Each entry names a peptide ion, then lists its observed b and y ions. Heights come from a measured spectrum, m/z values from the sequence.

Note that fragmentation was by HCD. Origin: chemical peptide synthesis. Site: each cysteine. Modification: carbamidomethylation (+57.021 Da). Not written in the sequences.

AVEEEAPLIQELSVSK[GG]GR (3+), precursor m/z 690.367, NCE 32
171.113 48 b(2)
175.119 18 y(1)
232.140 12 y(2)
300.155 16 b(3)
429.198 5 b(4)
474.278 16 y(3)
558.241 9 b(5)
561.310 63 y(4)
615.844 5 y(10)++
629.278 12 b(6)
660.379 33 y(5)
720.912 41 y(12)++
726.330 4 b(7)
747.411 100 y(6)
756.431 19 y(13)++
839.415 13 b(8)
860.495 58 y(7)
952.499 6 b(9)
989.537 58 y(8)
1117.596 83 y(9)
1230.680 22 y(10)
1343.764 7 y(11)
1440.817 12 y(12)

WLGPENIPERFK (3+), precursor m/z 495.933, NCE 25
147.113 1 y(1)
300.171 8 b(2)
338.692 10 y(5)++
450.282 1 y(3)
565.304 13 y(9)++
579.325 1 y(4)
593.814 100 y(10)++
650.356 32 y(11)++
676.378 37 y(5)
697.330 5 b(6)
789.462 2 y(6)
903.505 2 y(7)

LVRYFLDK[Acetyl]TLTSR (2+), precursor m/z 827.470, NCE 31
175.119 22 y(1)
213.160 11 b(2)
262.151 2 y(2)
363.199 8 y(3)
369.261 18 b(3)
476.283 4 y(4)
577.330 7 y(5)
589.832 4 b(9)++
679.393 3 b(5)
696.898 2 b(11)++
721.394 9 y(11)++
747.436 99 y(6)
770.928 3 y(12)++
792.477 4 b(6)
862.463 19 y(7)
907.504 100 b(7)
975.547 20 y(8)
1077.609 9 b(8)
1122.615 24 y(9)
1178.657 12 b(9)
1285.679 46 y(10)
1291.741 11 b(10)
1479.821 4 b(12)

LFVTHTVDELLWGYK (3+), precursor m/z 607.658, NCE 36
147.113 38 y(1)
261.160 42 b(2)
310.176 43 y(2)
350.195 2 b(6)++
367.198 93 y(3)
553.277 100 y(4)
598.335 5 b(5)
666.361 48 y(5)
680.848 24 y(11)++
699.382 9 b(6)
731.372 7 y(12)++
756.398 1 b(13)++
779.445 19 y(6)
780.906 5 y(13)++
798.451 2 b(7)
854.441 4 y(14)++
908.488 16 y(7)
913.478 10 b(8)
1023.515 33 y(8)
1042.520 24 b(9)
1122.583 33 y(9)
1155.604 10 b(10)
1223.631 44 y(10)
1360.690 6 y(11)
1461.737 2 y(12)

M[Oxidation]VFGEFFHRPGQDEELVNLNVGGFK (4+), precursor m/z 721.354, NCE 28
147.113 10 y(1)
247.111 10 b(2)
294.181 4 y(2)
351.203 5 y(3)
394.180 8 b(3)
408.224 30 y(4)
474.269 3 y(9)++
507.293 19 y(5)
580.244 2 b(5)
608.267 18 b(15)+++
621.336 53 y(6)
645.961 4 b(16)+++
670.345 3 y(18)+++
719.368 3 y(19)+++
725.340 3 b(12)++
734.420 31 y(7)
782.854 9 b(13)++
847.375 12 b(14)++
848.462 88 y(8)
858.434 3 y(16)++
879.435 10 y(23)+++
911.896 100 b(15)++
947.531 26 y(9)
968.438 75 b(16)++
1005.014 3 y(18)++
1017.973 17 b(17)++
1074.994 20 b(18)++
1167.540 6 b(9)

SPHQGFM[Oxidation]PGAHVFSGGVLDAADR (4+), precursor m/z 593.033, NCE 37
175.119 30 y(1)
185.092 2 b(2)
274.127 3 y(5)++
290.146 7 y(2)
322.151 7 b(3)
330.669 3 y(6)++
361.183 21 y(3)
401.171 2 b(7)++
432.220 66 y(4)
450.210 4 b(4)
507.231 1 b(5)
547.247 100 y(5)
582.256 13 b(11)++
631.790 8 b(12)++
654.299 4 b(6)
660.331 34 y(6)
670.316 2 b(20)+++
705.325 6 b(13)++
732.337 1 b(22)+++
748.841 2 b(14)++
777.351 3 b(15)++
784.894 2 y(16)++
801.335 4 b(7)
805.862 11 b(16)++
855.396 3 b(17)++
960.457 3 y(19)++
1026.446 3 b(10)
1107.543 3 y(11)
1163.505 2 b(11)

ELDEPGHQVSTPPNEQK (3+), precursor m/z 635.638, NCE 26
147.113 1 y(1)
243.134 11 b(2)
275.171 3 y(2)
356.685 51 y(6)++
358.161 3 b(3)
407.209 4 y(7)++
487.203 1 b(4)
503.235 1 b(9)++
615.310 14 y(5)
632.818 5 y(11)++
661.328 4 y(12)++
709.855 100 y(13)++
712.362 69 y(6)
774.376 8 y(14)++
813.410 14 y(7)
831.890 50 y(15)++
900.442 19 y(8)
999.511 4 y(9)
1127.569 1 y(10)

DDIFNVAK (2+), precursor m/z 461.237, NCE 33
147.113 30 y(1)
216.134 4 y(4)++
218.150 34 y(2)
231.061 29 b(2)
317.218 18 y(3)
344.145 4 b(3)
431.261 29 y(4)
578.330 100 y(5)
691.414 30 y(6)

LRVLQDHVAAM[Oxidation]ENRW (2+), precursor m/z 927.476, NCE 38
270.192 12 b(2)
361.198 5 y(2)
369.261 4 b(3)
431.748 20 b(7)++
475.241 29 y(3)
481.283 8 b(8)++
482.345 4 b(4)
516.801 17 b(9)++
552.320 10 b(10)++
604.284 9 y(4)
610.404 6 b(5)
725.430 100 b(6)
743.349 3 y(12)++
825.431 2 b(14)++
862.489 13 b(7)
893.393 2 y(7)
961.558 9 b(8)
1032.595 9 b(9)
1103.632 7 b(10)
1129.521 4 y(9)

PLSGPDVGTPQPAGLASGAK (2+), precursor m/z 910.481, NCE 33
147.113 6 y(1)
211.144 17 b(2)
218.150 4 y(2)
275.171 8 y(3)
298.176 17 b(3)
355.198 11 b(4)
362.203 19 y(4)
433.241 20 y(5)
498.777 2 y(11)++
546.325 6 y(6)
567.277 26 b(6)
603.346 17 y(7)
666.346 16 b(7)
674.383 4 y(8)
723.367 3 b(8)
733.386 4 y(16)++
761.897 2 y(17)++
771.436 76 y(9)
805.413 3 y(18)++
824.415 10 b(9)
861.955 1 y(19)++
899.495 4 y(10)
996.547 100 y(11)
1049.526 7 b(11)
1097.595 15 y(12)
1154.616 60 y(13)
1253.685 13 y(14)
1274.638 2 b(14)
1368.712 3 y(15)
1465.765 7 y(16)
1522.786 5 y(17)
1609.818 6 y(18)

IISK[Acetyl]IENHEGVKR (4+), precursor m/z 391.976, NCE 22
175.119 1 y(1)
227.175 7 b(2)
230.156 1 y(4)++
363.206 2 y(6)++
417.898 6 y(10)+++
420.228 7 y(7)++
446.909 100 y(11)+++
459.304 3 y(4)
484.313 1 b(4)
484.604 40 y(12)+++
484.749 16 y(8)++
541.291 45 y(9)++
588.346 2 y(5)
626.344 9 y(10)++
669.860 16 y(11)++

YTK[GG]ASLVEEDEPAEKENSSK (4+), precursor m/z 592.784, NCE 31
147.113 5 y(1)
234.145 4 y(2)
265.118 6 b(2)
321.177 3 y(3)
389.708 3 b(6)++
435.220 6 y(4)
439.243 1 b(7)++
446.722 4 y(8)++
495.249 56 y(9)++
507.256 2 b(3)
530.909 2 y(14)+++
559.770 13 y(10)++
564.262 7 y(5)
578.293 4 b(4)
617.283 27 y(11)++
665.325 8 b(5)
681.805 47 y(12)++
683.320 3 b(17)+++
692.357 10 y(6)
702.006 4 y(18)+++
735.689 4 y(19)+++
746.326 100 y(13)++
778.409 44 b(6)
795.860 23 y(14)++
821.400 6 y(7)
852.402 3 y(15)++
877.478 7 b(7)
892.437 7 y(8)
895.918 4 y(16)++
931.437 2 y(17)++
989.490 38 y(9)
1006.520 1 b(8)
1118.532 3 y(10)
1233.559 3 y(11)